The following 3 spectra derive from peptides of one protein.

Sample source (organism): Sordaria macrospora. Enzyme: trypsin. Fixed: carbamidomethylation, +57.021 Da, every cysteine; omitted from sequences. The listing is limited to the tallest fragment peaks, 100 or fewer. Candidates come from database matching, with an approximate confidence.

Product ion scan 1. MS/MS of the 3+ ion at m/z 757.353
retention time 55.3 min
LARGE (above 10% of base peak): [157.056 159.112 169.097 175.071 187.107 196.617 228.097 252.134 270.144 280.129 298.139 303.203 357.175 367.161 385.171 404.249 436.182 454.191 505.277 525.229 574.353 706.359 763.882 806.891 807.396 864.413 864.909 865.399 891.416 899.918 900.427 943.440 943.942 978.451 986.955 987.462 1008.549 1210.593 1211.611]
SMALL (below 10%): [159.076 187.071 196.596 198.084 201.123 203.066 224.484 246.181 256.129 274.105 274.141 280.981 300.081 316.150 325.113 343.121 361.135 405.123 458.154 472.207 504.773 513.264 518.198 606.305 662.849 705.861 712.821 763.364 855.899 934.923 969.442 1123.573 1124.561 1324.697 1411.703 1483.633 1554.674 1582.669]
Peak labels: y2 +VK 246.181, y3 +G 303.203, y4 +T 404.249, y6 +GL 574.353, y9 +YRD 1008.549, y9^2+ 504.773, y10 +D 1123.573, y11 +S 1210.593, y13^2+ +SL 705.861, y14^2+ +D 763.364, y15^2+ +S 806.891, y16^2+ +D 864.413, y17^2+ +A 899.918, y18^2+ +S 943.440, y19^2+ +S 986.955, b3 +[-17.0265]-QSV 298.139, b4 +S 385.171, b5 +S 472.207, y16-17^2+ 855.899, y17-17^2+ 891.416, y18-17^2+ 934.923, y19-17^2+ 978.451, b3-18 280.129, b4-18 367.161, b5-18 454.191, b6-18 525.229, a3 270.144, a4 357.175, int SA 159.076, int SV-28 159.112, int SV-18 169.097, int SS 175.071, int AD 187.071, int SV 187.107, int SL 201.123, int DS 203.066, int SVS-18 256.129, int SAD 274.105, int SVS 274.141, int DSL 316.150, int SSAD 361.135, int DSDS 405.123
Possible sequences: {"[-17.0265]-QSVSSADSDSLSDYRDGLTGVK": 0.99}

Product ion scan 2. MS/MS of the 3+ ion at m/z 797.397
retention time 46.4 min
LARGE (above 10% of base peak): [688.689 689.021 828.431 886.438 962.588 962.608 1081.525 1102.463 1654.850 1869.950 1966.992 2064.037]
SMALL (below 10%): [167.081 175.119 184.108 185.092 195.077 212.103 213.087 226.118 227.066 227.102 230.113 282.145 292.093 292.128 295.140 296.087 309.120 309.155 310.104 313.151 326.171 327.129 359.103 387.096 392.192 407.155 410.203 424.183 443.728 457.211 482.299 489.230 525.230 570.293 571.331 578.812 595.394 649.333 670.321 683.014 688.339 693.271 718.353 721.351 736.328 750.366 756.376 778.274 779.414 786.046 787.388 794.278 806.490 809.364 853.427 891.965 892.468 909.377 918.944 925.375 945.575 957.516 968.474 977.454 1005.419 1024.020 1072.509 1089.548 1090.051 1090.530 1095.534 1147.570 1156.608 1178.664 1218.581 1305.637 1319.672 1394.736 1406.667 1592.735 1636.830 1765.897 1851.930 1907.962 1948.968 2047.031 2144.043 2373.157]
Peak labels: y1 +R 175.119, y5 595.394, y8 +PNR 962.588, y10 +TD 1178.664, y12 +SE 1394.736, y14 +PY 1654.850, y15^2+ +Q 891.965, y16 +S 1869.950, y17 +P 1966.992, y18 +P 2064.037, y18^3+ 688.689, y19^2+ +N 1089.548, b2 +DP 213.087, b3 +N 327.129, b4 +P 424.183, b7 +PSQ 736.328, y14-18 1636.830, y15-17 1765.897, y16-18 1851.930, y17-18 1948.968, y18-17 2047.031, y18-17^2+ 1024.020, b2-18 195.077, b3-18 309.120, b3-17 310.104, b4-17 407.155, a2 185.092, int PN-28 184.108, int PN 212.103, int QP 226.118, int PPS 282.145, int PSQ-18 295.140, int PNP 309.155, int PSQ 313.151, int PPSQ 410.203, int PPSQPY 670.321, int PYSETD 693.271
Possible sequences: {"DPNPPSQPYSETDPNRPLPLR": 0.99}

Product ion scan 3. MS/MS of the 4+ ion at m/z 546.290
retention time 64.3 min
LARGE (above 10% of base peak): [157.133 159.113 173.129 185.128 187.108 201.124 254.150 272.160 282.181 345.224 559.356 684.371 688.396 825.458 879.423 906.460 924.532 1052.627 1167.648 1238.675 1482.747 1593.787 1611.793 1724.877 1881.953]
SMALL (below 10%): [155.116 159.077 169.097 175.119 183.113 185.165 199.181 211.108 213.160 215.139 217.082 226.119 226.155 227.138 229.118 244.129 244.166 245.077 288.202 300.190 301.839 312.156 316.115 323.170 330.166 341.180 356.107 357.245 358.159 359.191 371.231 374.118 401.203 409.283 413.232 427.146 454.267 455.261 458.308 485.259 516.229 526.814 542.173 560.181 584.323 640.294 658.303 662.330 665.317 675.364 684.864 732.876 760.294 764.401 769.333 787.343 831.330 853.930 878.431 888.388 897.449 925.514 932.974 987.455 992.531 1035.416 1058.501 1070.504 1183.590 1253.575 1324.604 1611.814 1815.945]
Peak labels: y1 +R 175.119, y2 +L 288.202, y3 +G 345.224, y4 +L 458.308, y5 +T 559.356, y6 +E 688.396, y7 +H 825.458, y7^2+ 413.232, y8 +V 924.532, y9 +K 1052.627, y9^2+ 526.814, y10 +D 1167.648, y10^2+ 584.323, y11 +A 1238.675, y12^2+ +E 684.371, y13 +D 1482.747, y14 +E 1611.793, y15 +I 1724.877, y16^2+ +S 906.460, b2 +VS 187.108, b3 +I 300.190, b4 +A 371.231, y12-18^2+ 675.364, y13-18^2+ 732.876, y14-18 1593.787, y16-18^2+ 897.449, y17-18^2+ 932.974, b2-18 169.097, b3-18 282.181, a2 159.113, int IA-28 157.133, int AS 159.077, int SI-28 173.129, int SI-18 183.113, int IA 185.128, int SI 201.124, int TL 215.139, int ED-28 217.082, int DK 244.129, int ED 245.077, int SIA-18 254.150, int SIA 272.160, int SIE-18 312.156, int DEA 316.115, int SIE 330.166, int EDE-18 356.107, int IED 358.159, int SIAS 359.191, int EDE 374.118, int ASIE 401.203
Possible sequences: {"VSIASIEDEADKVHETLGLR": 0.99}

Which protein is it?
Developmental regulator flbA (SMACR_00901, A0A8S8ZN86).

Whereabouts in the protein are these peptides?
DPNPPSQPYSETDPNRPLPLR (210-230), VSIASIEDEADKVHETLGLR (258-277), QSVSSADSDSLSDYRDGLTGVK (468-489).

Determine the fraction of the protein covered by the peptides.
63 of 781 residues (8%).